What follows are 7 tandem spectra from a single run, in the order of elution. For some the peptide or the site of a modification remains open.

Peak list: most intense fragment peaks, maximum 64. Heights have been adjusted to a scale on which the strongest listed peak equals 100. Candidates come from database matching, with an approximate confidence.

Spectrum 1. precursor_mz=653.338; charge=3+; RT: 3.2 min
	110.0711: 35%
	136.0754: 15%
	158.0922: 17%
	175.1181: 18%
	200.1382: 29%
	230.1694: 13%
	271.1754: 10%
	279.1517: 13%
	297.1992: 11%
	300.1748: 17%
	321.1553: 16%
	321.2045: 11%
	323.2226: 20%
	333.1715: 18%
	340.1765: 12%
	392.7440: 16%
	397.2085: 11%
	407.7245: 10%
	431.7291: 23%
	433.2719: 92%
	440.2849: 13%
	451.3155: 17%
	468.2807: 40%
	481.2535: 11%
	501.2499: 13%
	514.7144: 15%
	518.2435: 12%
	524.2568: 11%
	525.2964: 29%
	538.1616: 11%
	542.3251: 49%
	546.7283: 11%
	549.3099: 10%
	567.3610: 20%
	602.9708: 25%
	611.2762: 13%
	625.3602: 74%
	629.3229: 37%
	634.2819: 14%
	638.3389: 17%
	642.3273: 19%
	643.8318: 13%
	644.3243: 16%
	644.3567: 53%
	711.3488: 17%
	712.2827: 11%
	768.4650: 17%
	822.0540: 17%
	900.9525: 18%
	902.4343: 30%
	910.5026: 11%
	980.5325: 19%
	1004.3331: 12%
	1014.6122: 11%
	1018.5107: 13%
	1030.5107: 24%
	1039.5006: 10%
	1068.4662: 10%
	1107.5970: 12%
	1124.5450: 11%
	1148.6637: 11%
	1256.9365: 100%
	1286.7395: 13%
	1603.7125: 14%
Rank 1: [+304.2071]-QPNGNLQC[+57.0215]SPFHVR (prob. 0.90)
Modified residues: a TMTpro tag on the N-terminus and carbamidomethylation on C8; Calculated mass: 1956.9913 Da; Explained intensity: 24%; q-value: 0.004; Protein match: Phosphatidate phosphatase LPIN1 (LPIN1, Q14693); Organism: Homo sapiens; Neutral mass: 1956.992 Da
Matched peaks:
175.1181 y1
902.4343 y7
629.3229 y10(2+)
433.2719 b1
644.3567 b3
158.0922 y1-NH3
638.3389 y5-NH3
910.5026 b6-H2O
481.2535 int(PFHV)
110.0711 H immonium

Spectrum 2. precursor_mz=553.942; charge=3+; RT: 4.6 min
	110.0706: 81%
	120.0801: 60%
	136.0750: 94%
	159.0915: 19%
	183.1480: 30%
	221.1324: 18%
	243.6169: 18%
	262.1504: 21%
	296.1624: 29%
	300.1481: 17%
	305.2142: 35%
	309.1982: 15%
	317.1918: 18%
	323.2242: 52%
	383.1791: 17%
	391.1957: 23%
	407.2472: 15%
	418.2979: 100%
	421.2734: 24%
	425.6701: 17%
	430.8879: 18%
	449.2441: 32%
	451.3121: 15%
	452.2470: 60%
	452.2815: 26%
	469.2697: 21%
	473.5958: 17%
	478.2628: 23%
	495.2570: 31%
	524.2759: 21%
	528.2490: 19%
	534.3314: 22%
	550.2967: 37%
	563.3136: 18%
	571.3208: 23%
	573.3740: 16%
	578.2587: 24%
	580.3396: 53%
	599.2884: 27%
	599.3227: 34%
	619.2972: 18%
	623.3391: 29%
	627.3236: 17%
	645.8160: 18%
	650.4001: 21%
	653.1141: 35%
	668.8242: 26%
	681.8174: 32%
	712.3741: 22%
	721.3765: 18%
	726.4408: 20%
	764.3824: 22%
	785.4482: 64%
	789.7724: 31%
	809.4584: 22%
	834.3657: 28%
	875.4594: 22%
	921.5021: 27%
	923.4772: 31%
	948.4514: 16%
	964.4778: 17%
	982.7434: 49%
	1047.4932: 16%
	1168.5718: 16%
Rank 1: [+304.2071]-M[+15.9949]FADYLAHESR (prob. 0.99)
Modified residues: a TMTpro tag on the N-terminus and oxidation on M1; Calculated mass: 1658.8047 Da; Explained intensity: 29%; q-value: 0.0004; Protein match: Coatomer subunit epsilon (COPE, O14579); Organism: Homo sapiens; Neutral mass: 1658.804 Da
Matched peaks:
262.1504 y2
391.1957 y3
528.2490 y4
599.2884 y5
300.1481 y5(2+)
712.3741 y6
452.2470 b1
599.3227 b2
948.4514 b5
571.3208 a2
110.0706 H immonium
120.0801 F immonium
136.0750 Y immonium
305.2142 cleaved tag

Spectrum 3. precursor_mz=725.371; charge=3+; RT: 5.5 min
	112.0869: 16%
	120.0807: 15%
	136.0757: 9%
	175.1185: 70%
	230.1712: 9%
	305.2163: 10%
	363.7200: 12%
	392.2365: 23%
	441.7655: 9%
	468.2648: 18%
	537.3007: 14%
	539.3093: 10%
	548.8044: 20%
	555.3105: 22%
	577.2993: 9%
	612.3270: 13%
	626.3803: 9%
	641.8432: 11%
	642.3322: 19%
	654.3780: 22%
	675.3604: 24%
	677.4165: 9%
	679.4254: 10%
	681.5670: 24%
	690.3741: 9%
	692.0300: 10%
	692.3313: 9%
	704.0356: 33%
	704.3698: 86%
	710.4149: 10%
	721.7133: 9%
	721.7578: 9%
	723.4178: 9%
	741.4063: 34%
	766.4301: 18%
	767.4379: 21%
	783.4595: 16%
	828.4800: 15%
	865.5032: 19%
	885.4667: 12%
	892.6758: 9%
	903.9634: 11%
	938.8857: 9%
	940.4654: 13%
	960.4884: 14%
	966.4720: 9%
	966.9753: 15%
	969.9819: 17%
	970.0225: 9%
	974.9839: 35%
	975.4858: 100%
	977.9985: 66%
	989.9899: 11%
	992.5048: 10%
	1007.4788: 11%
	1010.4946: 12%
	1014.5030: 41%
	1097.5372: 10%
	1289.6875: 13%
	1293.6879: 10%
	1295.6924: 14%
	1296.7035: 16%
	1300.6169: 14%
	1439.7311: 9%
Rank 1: [+304.2071]-SYVSSGEMM[+15.9949]VGGLAPGRR (prob. 0.50); or [+304.2071]-SYVSSGEM[+15.9949]MVGGLAPGRR (prob. 0.50)
The site of the modification is ambiguous.
Protein match: Glial fibrillary acidic protein (GFAP, P14136); Organism: Homo sapiens; Neutral mass: 2173.091 Da
Matched peaks (first sequence):
175.1185 y1
363.7200 y7(2+)
783.4595 y8
392.2365 y8(2+)
441.7655 y9(2+)
555.3105 b2
654.3780 b3
741.4063 b4
885.4667 b6
1014.5030 b7
468.2648 y4-NH3
539.3093 y5-NH3
766.4301 y8-NH3
865.5032 y9-NH3
537.3007 b2-H2O
626.3803 a3
704.0356 parent-CH4SO(3+)
112.0869 R-NH3 immonium
136.0757 Y immonium
305.2163 cleaved tag

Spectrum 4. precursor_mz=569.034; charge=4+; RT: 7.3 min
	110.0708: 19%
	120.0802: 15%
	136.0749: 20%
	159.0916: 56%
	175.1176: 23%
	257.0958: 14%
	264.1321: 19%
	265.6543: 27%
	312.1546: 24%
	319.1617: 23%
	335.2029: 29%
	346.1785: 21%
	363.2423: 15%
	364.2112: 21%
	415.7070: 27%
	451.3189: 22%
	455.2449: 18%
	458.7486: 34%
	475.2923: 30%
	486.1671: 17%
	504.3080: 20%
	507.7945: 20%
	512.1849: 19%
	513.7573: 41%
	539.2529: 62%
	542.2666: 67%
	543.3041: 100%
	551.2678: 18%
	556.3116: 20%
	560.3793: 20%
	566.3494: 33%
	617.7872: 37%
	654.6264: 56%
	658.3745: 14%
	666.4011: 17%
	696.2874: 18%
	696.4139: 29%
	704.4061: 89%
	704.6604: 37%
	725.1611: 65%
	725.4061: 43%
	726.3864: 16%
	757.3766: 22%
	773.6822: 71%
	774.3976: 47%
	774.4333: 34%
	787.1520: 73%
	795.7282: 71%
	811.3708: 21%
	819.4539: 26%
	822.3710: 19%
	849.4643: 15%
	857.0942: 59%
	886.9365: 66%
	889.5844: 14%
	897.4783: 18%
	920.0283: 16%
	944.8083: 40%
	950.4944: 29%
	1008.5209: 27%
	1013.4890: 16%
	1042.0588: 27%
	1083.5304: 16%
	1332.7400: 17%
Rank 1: [+304.2071]-GHGWDYGIGGGWDHISVR (prob. 0.90)
Modified residues: a TMTpro tag on the N-terminus; Calculated mass: 2272.1098 Da; Explained intensity: 16%; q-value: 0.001; Protein match: Tectonin beta-propeller repeat-containing protein 1 (TECPR1, Q7Z6L1); Organism: Homo sapiens; Neutral mass: 2272.107 Da
Matched peaks:
175.1176 y1
726.3864 y6
513.7573 y9(2+)
1083.5304 y10
542.2666 y10(2+)
556.3116 b3
539.2529 b7(2+)
110.0708 H immonium
136.0749 Y immonium
159.0916 W immonium

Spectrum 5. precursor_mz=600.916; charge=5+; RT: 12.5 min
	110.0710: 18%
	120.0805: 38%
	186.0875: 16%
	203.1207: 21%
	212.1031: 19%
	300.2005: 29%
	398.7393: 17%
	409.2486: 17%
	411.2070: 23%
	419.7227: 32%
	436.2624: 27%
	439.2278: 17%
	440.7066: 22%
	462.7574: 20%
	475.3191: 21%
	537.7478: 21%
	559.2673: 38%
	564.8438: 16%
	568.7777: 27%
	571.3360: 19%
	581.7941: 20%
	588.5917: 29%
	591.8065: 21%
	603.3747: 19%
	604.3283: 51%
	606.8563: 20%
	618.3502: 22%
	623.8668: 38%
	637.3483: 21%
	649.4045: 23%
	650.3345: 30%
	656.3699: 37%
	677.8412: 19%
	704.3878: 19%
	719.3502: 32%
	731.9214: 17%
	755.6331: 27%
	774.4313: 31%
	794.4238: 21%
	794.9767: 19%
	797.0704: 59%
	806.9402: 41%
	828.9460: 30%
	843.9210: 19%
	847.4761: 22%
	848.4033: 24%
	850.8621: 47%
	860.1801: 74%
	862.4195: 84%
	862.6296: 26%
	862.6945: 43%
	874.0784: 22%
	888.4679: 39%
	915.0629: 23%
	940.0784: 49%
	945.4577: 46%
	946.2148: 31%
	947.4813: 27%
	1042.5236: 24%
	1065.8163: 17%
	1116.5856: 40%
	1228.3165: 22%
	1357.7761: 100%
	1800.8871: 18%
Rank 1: [+304.2071]-IGQNC[+57.0215]SIGPNVSLGPGVVVEDGVC[+57.0215]IR (prob. 0.60)
Neutral mass: 2999.544 Da
Matched peaks:
604.3283 y5
719.3502 y6
848.4033 y7
650.3345 y12(2+)
475.3191 b2
603.3747 b3
1116.5856 b8-H2O

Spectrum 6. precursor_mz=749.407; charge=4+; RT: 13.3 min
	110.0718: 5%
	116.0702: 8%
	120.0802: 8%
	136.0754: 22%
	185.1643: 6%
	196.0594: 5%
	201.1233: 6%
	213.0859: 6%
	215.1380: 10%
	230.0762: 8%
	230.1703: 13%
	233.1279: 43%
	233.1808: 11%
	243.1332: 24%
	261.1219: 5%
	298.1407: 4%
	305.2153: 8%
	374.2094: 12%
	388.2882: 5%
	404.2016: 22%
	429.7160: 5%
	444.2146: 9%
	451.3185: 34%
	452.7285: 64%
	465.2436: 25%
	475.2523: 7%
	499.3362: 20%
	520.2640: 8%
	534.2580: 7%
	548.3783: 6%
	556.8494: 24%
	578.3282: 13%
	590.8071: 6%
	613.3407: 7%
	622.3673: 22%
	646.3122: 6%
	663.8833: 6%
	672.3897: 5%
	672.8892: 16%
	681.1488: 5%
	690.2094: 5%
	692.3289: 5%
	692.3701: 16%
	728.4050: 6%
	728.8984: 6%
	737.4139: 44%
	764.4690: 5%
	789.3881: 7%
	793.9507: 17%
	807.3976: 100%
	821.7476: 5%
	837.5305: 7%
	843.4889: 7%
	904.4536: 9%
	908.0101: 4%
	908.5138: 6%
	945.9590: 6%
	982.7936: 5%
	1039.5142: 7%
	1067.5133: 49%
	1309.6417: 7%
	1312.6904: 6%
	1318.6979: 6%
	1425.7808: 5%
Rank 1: [+304.2071]-C[+57.0215]INDPYLEVLETMDNK[+304.2071]K[+304.2071] (prob. 0.99)
Modified residues: a TMTpro tag on the N-terminus, carbamidomethylation on C1, a TMTpro tag on K16 and a TMTpro tag on K17; Calculated mass: 2993.6024 Da; Explained intensity: 67%; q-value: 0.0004; Protein match: H(+)/Cl(-) exchange transporter 6 (CLCN6, P51797); Organism: Homo sapiens; Neutral mass: 2993.599 Da
Matched peaks:
451.3185 y1
499.3362 y3(2+)
556.8494 y4(2+)
622.3673 y5(2+)
672.8892 y6(2+)
737.4139 y7(2+)
793.9507 y8(2+)
843.4889 y9(2+)
908.0101 y10(2+)
465.2436 b1
578.3282 b2
692.3701 b3
807.3976 b4
904.4536 b5
1067.5133 b6
1309.6417 b8
663.8833 y6-H2O(2+)
728.4050 y7-H2O(2+)
728.8984 y7-NH3(2+)
789.3881 b4-H2O
1039.5142 a6
213.0859 int(DP)
215.1380 int(LE-CO)
230.0762 int(ND)
233.1279 int(PY-CO)
243.1332 int(LE)
261.1219 int(PY)
374.2094 int(PYL)
136.0754 Y immonium
305.2153 cleaved tag
908.5138 y10(2+) isotope

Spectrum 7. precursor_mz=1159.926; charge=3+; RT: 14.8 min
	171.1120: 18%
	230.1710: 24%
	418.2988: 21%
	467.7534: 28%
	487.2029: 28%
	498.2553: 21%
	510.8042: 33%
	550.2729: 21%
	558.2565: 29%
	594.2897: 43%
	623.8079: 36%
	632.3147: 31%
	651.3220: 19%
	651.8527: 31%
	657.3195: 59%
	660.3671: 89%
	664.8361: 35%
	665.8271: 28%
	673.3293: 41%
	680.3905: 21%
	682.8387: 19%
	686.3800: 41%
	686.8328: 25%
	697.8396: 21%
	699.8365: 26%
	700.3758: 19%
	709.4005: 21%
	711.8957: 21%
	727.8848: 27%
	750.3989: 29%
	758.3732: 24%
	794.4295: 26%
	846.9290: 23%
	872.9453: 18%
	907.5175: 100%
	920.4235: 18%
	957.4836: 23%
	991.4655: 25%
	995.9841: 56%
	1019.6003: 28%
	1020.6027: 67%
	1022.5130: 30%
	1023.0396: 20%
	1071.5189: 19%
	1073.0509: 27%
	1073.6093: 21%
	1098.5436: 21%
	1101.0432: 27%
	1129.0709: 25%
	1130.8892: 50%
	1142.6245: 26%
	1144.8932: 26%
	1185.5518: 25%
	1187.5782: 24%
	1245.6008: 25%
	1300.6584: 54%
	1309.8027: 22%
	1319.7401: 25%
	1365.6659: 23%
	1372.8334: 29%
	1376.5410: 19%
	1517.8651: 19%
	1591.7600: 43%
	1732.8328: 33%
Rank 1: [+304.2071]-FLDGGLLANNPTLDAMTEIHEYNQDLIR (prob. 0.90)
Modified residues: a TMTpro tag on the N-terminus; Calculated mass: 3476.7571 Da; Explained intensity: 22%; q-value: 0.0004; Protein match: 85/88 kDa calcium-independent phospholipase A2 (PLA2G6, O60733); Organism: Homo sapiens; Neutral mass: 3476.756 Da
Matched peaks:
1187.5782 y9
594.2897 y9(2+)
1300.6584 y10
1732.8328 y14
680.3905 b3
794.4295 b5
907.5175 b6
1020.6027 b7
1071.5189 y18-NH3(2+)
1185.5518 y20-NH3(2+)
498.2553 int(PTLDA)

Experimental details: organism=Homo sapiens. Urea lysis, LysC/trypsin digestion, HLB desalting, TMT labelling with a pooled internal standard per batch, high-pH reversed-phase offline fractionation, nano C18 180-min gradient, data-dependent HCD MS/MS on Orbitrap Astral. Sample details: run type: fraction series; material: spinal cord tissue; extract: high-pH reversed-phase peptide fraction; fraction: 86. Enzyme used for proteolysis: trypsin. Data were collected with HCD fragmentation on Orbitrap Astral.